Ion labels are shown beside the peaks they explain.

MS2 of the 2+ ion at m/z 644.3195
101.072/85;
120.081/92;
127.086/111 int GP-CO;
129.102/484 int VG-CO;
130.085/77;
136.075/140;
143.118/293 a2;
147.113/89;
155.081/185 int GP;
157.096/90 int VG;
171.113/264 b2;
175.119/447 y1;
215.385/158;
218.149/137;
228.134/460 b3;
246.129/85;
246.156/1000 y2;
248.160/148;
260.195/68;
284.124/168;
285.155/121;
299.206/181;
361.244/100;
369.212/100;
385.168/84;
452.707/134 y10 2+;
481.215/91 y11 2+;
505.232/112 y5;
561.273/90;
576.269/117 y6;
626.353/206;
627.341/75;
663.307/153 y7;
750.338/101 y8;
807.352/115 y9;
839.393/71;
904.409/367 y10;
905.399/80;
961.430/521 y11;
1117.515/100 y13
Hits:
  AVGVGPGSSAGSN(deam)AR [99%]
Modifications: deamidation on N13
Molecular formula: C51H86N18O21
Mass error: +2.3 ppm
Bond coverage: 11 of 14
Source protein: Tight junction protein ZO-3 (TJP3, O95049)
Location: 557-571
Measured neutral mass: 1286.624 Da
Residues the ladder does not order: A1-V2, G11-N13

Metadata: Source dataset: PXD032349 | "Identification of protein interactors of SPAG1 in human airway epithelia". The analysed material came from Homo sapiens. Digestion: trypsin. Setup: Q Exactive HF, HCD.